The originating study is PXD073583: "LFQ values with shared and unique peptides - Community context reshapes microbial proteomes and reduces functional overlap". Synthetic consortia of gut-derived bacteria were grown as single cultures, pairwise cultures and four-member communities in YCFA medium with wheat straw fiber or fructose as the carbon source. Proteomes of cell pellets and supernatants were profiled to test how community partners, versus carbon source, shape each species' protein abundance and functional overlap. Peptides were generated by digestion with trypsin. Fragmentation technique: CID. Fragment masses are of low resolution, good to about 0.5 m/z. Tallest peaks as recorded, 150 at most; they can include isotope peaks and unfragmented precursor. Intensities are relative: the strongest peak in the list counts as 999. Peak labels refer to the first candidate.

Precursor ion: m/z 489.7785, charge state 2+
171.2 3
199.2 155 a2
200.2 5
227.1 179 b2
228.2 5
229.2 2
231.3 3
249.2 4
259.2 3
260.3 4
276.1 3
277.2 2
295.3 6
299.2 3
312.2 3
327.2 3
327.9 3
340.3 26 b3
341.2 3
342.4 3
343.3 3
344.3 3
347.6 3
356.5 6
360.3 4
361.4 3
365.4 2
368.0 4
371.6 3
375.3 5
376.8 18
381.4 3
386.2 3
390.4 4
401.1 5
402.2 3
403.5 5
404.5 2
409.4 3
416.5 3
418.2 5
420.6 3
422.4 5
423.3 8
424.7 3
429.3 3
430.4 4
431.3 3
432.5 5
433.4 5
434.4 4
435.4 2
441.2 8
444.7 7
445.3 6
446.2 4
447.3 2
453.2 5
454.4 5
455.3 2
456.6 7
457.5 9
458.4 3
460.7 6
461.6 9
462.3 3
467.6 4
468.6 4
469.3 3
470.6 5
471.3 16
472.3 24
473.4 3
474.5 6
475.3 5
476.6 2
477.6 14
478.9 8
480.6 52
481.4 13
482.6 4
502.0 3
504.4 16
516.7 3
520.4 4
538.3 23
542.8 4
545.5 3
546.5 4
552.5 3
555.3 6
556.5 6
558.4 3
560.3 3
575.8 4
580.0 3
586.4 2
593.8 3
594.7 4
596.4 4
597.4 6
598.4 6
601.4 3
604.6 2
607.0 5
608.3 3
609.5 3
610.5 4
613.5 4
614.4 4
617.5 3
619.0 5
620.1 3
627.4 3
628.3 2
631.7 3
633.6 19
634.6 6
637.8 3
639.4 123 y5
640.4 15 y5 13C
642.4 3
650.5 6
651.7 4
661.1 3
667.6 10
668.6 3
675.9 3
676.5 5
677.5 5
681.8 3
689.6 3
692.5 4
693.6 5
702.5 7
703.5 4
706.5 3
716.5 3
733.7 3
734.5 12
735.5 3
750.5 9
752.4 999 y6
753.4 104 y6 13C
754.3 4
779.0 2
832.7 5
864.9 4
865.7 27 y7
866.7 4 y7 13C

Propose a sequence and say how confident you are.
IIITDFEK
Est. probability: 0.99
Runners-up: none

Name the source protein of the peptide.
Polyribonucleotide nucleotidyltransferase (pnp, A0A1M6CEG3, Butyrivibrio fibrisolvens), residues 617 to 624.

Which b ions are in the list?
b2 and b3.

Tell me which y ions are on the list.
y5, y6 and y7.

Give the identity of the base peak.
The ion observed at m/z 752.4 is y6. It represents the last 6 residues (ITDFEK), charge 1+.